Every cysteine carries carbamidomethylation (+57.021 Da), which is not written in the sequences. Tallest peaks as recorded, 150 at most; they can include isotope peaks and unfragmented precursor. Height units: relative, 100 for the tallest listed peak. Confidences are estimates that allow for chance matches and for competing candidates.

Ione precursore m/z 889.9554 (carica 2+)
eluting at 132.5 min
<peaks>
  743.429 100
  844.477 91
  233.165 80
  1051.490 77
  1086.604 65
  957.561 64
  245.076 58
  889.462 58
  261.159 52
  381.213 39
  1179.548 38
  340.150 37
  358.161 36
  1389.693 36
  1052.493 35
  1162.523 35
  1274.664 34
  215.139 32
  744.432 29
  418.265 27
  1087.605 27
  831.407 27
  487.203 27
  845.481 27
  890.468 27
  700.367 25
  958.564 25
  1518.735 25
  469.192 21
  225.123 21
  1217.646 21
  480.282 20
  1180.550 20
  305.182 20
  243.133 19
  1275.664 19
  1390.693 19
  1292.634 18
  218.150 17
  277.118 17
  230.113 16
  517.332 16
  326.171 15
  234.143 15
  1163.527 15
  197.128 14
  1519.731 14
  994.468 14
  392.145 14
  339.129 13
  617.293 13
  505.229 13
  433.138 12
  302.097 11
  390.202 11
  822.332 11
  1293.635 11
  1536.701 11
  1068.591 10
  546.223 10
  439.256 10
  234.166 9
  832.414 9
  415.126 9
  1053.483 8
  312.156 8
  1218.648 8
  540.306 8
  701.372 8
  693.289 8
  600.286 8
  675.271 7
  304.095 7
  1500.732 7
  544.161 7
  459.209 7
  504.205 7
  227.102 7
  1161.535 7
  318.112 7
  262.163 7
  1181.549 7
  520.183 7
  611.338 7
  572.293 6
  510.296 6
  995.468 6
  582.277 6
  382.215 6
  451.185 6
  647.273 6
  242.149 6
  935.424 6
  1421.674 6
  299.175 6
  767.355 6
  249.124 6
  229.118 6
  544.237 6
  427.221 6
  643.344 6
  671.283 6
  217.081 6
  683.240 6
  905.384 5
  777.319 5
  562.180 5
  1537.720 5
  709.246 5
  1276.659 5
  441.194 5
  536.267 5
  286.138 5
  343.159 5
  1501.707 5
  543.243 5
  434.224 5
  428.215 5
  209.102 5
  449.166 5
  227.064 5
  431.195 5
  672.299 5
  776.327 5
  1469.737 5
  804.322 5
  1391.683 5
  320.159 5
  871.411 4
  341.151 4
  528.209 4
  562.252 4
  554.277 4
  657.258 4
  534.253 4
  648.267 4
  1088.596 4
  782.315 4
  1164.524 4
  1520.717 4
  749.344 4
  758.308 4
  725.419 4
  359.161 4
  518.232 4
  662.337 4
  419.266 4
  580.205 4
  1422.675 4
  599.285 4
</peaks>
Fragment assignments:
| m/z | ion |
|---|---|
| 197.128 | int(IT-18) |
| 215.139 | int(IT) |
| 217.081 | int(ED-28) |
| 225.123 | int(EI-18) |
| 227.064 | int(ED-18) |
| 227.102 | int(PE) |
| 229.118 | int(EV) |
| 233.165 | a2 |
| 234.143 | y2 |
| 234.166 | a2 M+1 |
| 243.133 | int(EI) |
| 245.076 | int(ED) |
| 249.124 | int(FE-28) |
| 261.159 | b2 |
| 262.163 | b2 M+1 |
| 277.118 | int(FE) |
| 302.097 | int(EDG) |
| 304.095 | int(DGM) |
| 305.182 | y3 |
| 318.112 | int(GME) |
| 326.171 | int(PEV) |
| 390.202 | b3 |
| 392.145 | int(FED) |
| 418.265 | y4 |
| 419.266 | y4 M+1 |
| 427.221 | int(TPEV) |
| 431.195 | int(GMEI) |
| 433.138 | int(EDGM) |
| 439.256 | int(PEVL) |
| 449.166 | int(FEDG) |
| 505.229 | b4 |
| 517.332 | y5 |
| 534.253 | a5 |
| 544.237 | b5-18 |
| 562.252 | b5 |
| 693.289 | b6 |
| 725.419 | y7-18 |
| 743.429 | y7 |
| 744.432 | y7 M+1 |
| 804.322 | b7-18 |
| 822.332 | b7 |
| 844.477 | y8 |
| 845.481 | y8 M+1 |
| 935.424 | b8 |
| 957.561 | y9 |
| 958.564 | y9 M+1 |
| 1068.591 | y10-18 |
| 1086.604 | y10 |
| 1087.605 | y10 M+1 |
| 1217.646 | y11 |
| 1218.648 | y11 M+1 |
| 1274.664 | y12 |
| 1275.664 | y12 M+1 |
| 1276.659 | y12 M+2 |
| 1389.693 | y13 |
| 1390.693 | y13 M+1 |
| 1500.732 | y14-18 |
| 1501.707 | y14-17 |
| 1518.735 | y14 |
| 1519.731 | y14 M+1 |
Rank 1: LFEDGMEITPEVLASK
How sure: very likely
Other candidates: none
Formula: C79H127N17O27S
Matched intensity: 54%
Bond coverage: 12 of 15
Protein match: Large ribosomal subunit protein uL15 (rplO, O67561)
Location: 87-102
Organism: Aquifex aeolicus
Precursor neutral mass: 1777.896 Da
Residues the ladder does not order: L1-F2, P10-E11, S15-K16

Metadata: In terms of species, the sample is from Aquifex aeolicus. Experimental condition: strain: VF5; material: cells; medium: SME mineral medium with thiosulfate under H2/CO2; time: late exponential phase; extract: total protein extract (5% SDS), S-Trap digestion. The proteins had been digested by trypsin. Fragmentation by HCD; spectra measured on Q Exactive.